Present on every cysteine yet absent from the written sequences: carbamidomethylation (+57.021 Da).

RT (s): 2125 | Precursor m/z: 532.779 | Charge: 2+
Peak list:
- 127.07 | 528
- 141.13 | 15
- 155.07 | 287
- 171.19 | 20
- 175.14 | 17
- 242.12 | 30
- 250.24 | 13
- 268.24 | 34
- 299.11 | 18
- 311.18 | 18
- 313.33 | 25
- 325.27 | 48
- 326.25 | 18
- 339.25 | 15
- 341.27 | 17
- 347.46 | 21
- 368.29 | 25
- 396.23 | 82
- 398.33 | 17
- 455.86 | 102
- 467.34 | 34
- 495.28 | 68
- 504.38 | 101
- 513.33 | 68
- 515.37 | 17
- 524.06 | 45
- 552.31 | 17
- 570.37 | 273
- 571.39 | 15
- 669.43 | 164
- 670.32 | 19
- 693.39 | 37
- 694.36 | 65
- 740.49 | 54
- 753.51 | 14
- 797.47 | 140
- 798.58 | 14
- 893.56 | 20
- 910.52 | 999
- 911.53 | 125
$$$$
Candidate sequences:
- (+26)-QVAAELHDR	0.85
Explained intensity: 69%; Observed mass: 1063.543 Da; Residues whose order the peaks leave open: V2-A3, E5-D8
Peak assignments:
mz,ion
910.52,y8
127.07,a1
155.07,b1
669.43,y5
911.53,y8 M+1
455.86,y8²⁺
396.23,b4
740.49,y6
325.27,b3
524.06,prec-H2O²⁺
368.29,a4
670.32,y5 M+1
175.14,y1

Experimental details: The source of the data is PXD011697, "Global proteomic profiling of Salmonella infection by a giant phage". Species: Salmonella phage SPN3US. Sample details: material: cells; medium: M9CA medium with glucose. Proteins were cut into peptides with trypsin. The mass spectrometer was Orbitrap Fusion Lumos. Fragment m/z values are accurate only to about 0.5.